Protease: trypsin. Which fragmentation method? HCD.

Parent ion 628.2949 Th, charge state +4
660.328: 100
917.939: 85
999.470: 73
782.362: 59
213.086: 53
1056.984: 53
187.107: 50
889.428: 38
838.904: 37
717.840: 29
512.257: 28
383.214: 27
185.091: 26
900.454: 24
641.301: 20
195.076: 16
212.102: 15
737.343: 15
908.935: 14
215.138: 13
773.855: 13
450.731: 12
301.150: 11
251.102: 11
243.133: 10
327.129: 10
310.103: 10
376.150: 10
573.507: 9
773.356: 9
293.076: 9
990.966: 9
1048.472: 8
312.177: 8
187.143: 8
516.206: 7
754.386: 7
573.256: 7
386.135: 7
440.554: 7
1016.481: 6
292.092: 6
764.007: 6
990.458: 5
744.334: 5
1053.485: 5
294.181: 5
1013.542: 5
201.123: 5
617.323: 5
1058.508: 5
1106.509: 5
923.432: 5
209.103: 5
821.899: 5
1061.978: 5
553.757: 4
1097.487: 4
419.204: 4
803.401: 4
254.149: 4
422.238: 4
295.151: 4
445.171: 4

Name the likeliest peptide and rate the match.
SVNPDYGTIEDFRDFLEEAHR - 0.99

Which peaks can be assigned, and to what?
185.09 → internal PD-CO
187.11 → b2
187.14 → internal TI-CO
209.10 → internal AH
212.10 → internal NP
213.09 → internal PD
215.14 → internal TI
243.13 → internal IE
295.15 → y2-NH3
301.15 → b3
312.18 → y2
327.13 → internal NPD
376.15 → internal PDY
383.21 → y3
419.20 → internal DFR
440.55 → y10³⁺
512.26 → y4
641.30 → y5
660.33 → y10²⁺
717.84 → y11²⁺
737.34 → y18³⁺
754.39 → y6
773.36 → y12-H2O²⁺
773.86 → y12-NH3²⁺
782.36 → y12²⁺
838.90 → y13²⁺
889.43 → y14²⁺
908.94 → y15-H2O²⁺
917.94 → y15²⁺
990.46 → y16-H2O²⁺
990.97 → y16-H2O²⁺ 13C
999.47 → y16²⁺
1016.48 → y8
1048.47 → y17-NH3²⁺
1056.98 → y17²⁺

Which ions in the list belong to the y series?
y2, y3, y4, y5, y6, y8, y10, y11, y12, y13, y14, y15, y16, y17 and y18.